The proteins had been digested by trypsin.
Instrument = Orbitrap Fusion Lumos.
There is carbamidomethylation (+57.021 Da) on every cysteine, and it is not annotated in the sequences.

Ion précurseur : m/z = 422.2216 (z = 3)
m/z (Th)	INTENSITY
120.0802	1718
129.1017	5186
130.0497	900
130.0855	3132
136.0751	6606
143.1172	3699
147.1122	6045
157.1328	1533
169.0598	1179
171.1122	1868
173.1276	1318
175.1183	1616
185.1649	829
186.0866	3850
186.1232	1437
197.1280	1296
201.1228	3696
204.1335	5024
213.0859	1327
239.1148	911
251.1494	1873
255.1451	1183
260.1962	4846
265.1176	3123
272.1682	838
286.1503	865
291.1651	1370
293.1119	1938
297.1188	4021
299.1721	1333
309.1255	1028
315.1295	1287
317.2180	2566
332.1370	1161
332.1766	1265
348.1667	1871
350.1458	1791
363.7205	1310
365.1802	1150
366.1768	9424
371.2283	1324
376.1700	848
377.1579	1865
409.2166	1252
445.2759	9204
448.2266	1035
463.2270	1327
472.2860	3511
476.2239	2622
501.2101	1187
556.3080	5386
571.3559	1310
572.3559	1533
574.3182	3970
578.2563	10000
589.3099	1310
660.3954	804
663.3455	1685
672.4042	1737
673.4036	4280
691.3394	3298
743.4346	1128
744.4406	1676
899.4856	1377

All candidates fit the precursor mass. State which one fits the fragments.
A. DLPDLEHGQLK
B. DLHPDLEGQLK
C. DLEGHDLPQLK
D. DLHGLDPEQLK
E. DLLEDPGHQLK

Candidate B.

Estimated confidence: confident
Interpreted peaks:
129.1017	y_1-H2O
130.0855	y_1-NH3
147.1122	y_1
186.0866	int. GQ
201.1228	a_2
213.0859	int. PD
251.1494	int. LH
260.1962	y_2
297.1188	int. EGQ-H2O
299.1721	int. GQL
315.1295	int. EGQ
348.1667	b_3-H2O
350.1458	int. HPD
366.1768	b_3
371.2283	y_3-NH3
445.2759	y_4
463.2270	b_4
556.3080	y_5-H2O
574.3182	y_5
578.2563	b_5
663.3455	a_6
691.3394	b_6
899.4856	y_8